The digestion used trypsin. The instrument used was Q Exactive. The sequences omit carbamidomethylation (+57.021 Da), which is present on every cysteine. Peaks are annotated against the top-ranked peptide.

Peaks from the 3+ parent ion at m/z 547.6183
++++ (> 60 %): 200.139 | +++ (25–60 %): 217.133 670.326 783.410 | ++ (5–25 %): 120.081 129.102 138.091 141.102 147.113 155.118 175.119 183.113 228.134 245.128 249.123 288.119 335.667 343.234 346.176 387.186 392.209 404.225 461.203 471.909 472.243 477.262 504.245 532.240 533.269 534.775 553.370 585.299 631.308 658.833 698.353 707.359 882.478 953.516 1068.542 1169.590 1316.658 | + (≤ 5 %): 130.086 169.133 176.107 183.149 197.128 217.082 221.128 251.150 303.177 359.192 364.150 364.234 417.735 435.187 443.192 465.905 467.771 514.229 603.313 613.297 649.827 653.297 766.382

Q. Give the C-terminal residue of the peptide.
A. That is arginine (R).

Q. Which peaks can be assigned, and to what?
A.
175.119  y1
303.177  y2
404.225  y3
533.269  y4
670.326  y5
335.667  y5 2+
783.410  y6
392.209  y6 2+
882.478  y7
953.516  y8
477.262  y8 2+
1068.542  y9
534.775  y9 2+
1169.590  y10
585.299  y10 2+
1316.658  y11
658.833  y11 2+
707.359  y12 2+
471.909  y12 3+
228.134  b2
653.297  y5-NH3
766.382  y6-NH3
649.827  y11-H2O 2+
698.353  y12-H2O 2+
200.139  a2
217.082  internal TD
217.133  internal PF-CO
221.128  internal FT-CO
245.128  internal PF
249.123  internal FT
251.150  internal IH
288.119  internal TDA
346.176  internal PFT
364.150  internal FTD
387.186  internal TDAV
435.187  internal FTDA
461.203  internal PFTD
532.240  internal PFTDA
631.308  internal PFTDAV
120.081  immonium F
472.243  y12 3+ M+1

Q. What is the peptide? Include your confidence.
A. NLPFTDAVIHETQR
Reliability: secure
Could also be: none